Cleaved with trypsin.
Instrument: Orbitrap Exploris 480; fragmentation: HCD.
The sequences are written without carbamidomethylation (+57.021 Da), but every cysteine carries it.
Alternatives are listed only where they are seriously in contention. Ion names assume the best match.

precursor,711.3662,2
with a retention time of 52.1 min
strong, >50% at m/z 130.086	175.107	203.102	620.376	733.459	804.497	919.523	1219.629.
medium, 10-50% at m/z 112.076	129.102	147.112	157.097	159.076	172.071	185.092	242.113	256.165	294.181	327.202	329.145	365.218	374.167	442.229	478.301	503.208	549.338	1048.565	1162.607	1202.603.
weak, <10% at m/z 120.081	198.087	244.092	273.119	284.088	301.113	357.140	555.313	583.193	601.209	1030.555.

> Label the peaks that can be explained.
120.081,imm F
129.102,y1-H2O
130.086,y1-NH3
147.112,y1
159.076,internal TG
172.071,internal GN
175.107,a2
185.092,b2-H2O
203.102,b2
242.113,b3-H2O
244.092,internal NE
256.165,internal AIA
273.119,internal TGN
294.181,y2
301.113,internal GNE
327.202,internal AIAA
357.140,b4-NH3
365.218,y3
374.167,b4
478.301,y4
503.208,b5
549.338,y5
601.209,b6-NH3
620.376,y6
733.459,y7
804.497,y8
919.523,y9
1030.555,y10-H2O
1048.565,y10
1162.607,y11
1202.603,y12-NH3
1219.629,y12

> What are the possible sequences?
1. TTGNEDAIAALAFK	99%

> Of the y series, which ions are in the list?
y1, y2, y3, y4, y5, y6, y7, y8, y9, y10, y11 and y12.

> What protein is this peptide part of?
Jacalin-type lectin domain-containing protein (HID58_043530, A0ABQ8BHS9, Brassica napus), residues 82 to 95 (not unique: other genes encoding it, 3).